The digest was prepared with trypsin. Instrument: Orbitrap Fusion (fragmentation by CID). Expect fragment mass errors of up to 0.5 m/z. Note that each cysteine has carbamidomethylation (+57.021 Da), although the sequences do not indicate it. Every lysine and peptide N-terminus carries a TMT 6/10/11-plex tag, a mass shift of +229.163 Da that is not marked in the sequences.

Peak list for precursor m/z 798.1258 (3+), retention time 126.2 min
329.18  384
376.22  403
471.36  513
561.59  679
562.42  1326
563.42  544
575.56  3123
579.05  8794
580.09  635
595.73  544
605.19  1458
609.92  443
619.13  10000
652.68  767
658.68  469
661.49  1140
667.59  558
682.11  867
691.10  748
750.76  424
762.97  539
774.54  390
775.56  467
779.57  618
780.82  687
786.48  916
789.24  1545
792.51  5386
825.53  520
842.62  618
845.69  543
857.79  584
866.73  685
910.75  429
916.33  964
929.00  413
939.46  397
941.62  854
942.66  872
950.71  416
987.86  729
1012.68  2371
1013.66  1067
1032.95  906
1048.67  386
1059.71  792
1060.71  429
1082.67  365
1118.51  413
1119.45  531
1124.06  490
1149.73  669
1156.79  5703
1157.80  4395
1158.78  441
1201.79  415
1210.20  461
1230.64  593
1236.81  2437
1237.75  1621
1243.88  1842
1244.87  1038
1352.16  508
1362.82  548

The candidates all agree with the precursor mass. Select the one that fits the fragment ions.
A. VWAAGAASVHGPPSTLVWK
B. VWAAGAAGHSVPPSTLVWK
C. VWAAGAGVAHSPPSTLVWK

C: VWAAGAGVAHSPPSTLVWK.

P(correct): 0.99
Ion assignments: 619.13 = b11++, 579.05 = y8++, 1156.79 = y8, 792.51 = parent-H2O+++, 1157.80 = y8 isotope, 575.56 = b10++, 1236.81 = b11, 1012.68 = b9, 1243.88 = y9, 1237.75 = b11 isotope, 562.42 = y2, 661.49 = y3, 1013.66 = b9 isotope, 1244.87 = y9 isotope, 916.33 = b17++, 1032.95 = y18++, 682.11 = y10-H2O++, 941.62 = b8, 1059.71 = y7, 691.10 = y10++, 866.73 = b16++, 1149.73 = b10, 842.62 = b7, 667.59 = b12++, 1362.82 = y10-H2O, 563.42 = y2 isotope, 609.92 = b11-H2O++, 1060.71 = y7 isotope, 774.54 = y4